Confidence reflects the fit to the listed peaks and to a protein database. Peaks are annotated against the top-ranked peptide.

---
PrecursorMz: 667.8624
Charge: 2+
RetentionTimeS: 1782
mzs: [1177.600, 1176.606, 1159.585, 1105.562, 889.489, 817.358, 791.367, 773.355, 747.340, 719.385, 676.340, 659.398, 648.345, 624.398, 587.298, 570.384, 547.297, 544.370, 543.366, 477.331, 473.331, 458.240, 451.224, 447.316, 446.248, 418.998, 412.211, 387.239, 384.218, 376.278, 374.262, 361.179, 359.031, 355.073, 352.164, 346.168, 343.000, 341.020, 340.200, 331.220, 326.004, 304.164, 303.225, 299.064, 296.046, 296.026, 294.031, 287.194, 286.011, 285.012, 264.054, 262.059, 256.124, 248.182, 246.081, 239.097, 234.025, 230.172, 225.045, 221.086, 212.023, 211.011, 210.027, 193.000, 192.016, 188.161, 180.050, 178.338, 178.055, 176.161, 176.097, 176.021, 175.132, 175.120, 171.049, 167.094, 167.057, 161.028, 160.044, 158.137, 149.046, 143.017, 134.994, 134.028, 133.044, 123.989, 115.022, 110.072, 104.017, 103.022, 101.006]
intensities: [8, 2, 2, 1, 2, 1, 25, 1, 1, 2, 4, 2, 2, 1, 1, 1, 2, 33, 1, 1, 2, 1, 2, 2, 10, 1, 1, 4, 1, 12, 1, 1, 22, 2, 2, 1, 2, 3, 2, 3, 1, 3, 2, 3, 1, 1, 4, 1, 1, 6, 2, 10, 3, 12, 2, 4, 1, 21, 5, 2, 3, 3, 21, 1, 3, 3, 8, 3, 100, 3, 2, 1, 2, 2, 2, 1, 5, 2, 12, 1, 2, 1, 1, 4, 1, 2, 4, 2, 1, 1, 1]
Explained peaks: y1 +K(tmt) = 376.278, y2 +A = 447.316, y3 +P = 544.370, y4 +D = 659.398, y6 +TE = 889.489, b1 +(tmt)-T = 331.220, b2 +D = 446.248, b3 +T = 547.297, b4 +E = 676.340, b5 +D = 791.367, b5-H2O = 773.355, a1 = 303.225, a4 = 648.345, tag ion = 230.172
Top hit: (tmt)-TDTEDPAK(tmt) (prob. 99%)
Formula: C51[13C]8H97N11[15N]2O21; Mass error: -2.1 ppm; Share of listed intensity explained: 27%; Backbone bonds with an ion: 7 of 7; Neutral mass: 1333.710 Da; Specificity: one end was not made by the enzyme

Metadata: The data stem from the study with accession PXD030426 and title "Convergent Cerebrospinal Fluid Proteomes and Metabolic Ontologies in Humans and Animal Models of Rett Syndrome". Species in the dataset: Homo sapiens and Rattus norvegicus. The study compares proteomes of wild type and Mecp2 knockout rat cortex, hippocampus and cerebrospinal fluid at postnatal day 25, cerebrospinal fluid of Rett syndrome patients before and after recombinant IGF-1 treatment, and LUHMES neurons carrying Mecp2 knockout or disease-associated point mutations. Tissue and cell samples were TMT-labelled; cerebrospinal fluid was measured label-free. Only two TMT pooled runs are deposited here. Peptides were generated by digestion with trypsin. The peptide ions were fragmented by HCD; the mass spectrometer was Orbitrap Fusion Lumos.